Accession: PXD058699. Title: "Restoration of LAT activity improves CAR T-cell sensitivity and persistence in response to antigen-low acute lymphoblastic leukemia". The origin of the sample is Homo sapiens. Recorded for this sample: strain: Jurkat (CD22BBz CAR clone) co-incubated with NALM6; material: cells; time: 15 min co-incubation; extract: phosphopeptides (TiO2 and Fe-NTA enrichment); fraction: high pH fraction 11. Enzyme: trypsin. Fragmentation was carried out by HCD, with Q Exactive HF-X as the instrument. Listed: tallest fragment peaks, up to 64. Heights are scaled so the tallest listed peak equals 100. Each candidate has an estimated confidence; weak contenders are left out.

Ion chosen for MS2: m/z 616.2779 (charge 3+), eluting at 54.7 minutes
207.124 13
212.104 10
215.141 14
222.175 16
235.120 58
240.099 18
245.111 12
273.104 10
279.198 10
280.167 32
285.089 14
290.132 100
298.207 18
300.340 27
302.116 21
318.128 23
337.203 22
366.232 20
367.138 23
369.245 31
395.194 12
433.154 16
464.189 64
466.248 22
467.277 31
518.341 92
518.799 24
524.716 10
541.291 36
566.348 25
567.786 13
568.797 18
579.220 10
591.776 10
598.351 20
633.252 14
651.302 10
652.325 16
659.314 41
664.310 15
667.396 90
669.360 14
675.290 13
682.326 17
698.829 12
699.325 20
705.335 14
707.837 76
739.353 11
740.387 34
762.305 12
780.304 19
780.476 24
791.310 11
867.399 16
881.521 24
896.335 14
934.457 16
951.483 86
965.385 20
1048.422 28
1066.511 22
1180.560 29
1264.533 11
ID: MWDPHNDPNAQGDAFK(+4.03) (near certain, 99%)
PTMs: a SILAC label on K16 | Elemental formula: C80H107[2H]4N23O26S | Precursor error: +4.1 ppm | Protein: U1 small nuclear ribonucleoprotein 70 kDa (SNRNP70, P08621) | Position in protein: 88-103 | Taxon: Homo sapiens | Precursor neutral mass: 1845.812 Da | Residues whose order the peaks leave open: M1-W2, P8-N9, G12-D13, F15-K16
Matched peaks: y2 = 298.207, y3 = 369.245, y5 = 541.291, y6 = 669.360, y7 = 740.387, y9 = 951.483, y10 = 1066.511, y11 = 1180.560, y12^2 = 659.314, y13^2 = 707.837, b2 = 318.128, b3 = 433.154, b7 = 896.335, y6-NH3 = 652.325, y9-NH3 = 934.457, y13-H2O^2 = 698.829, y13-NH3^2 = 699.325, a2 = 290.132, int. HND = 367.138, int. DPHN = 464.189, int. PHNDPN = 675.290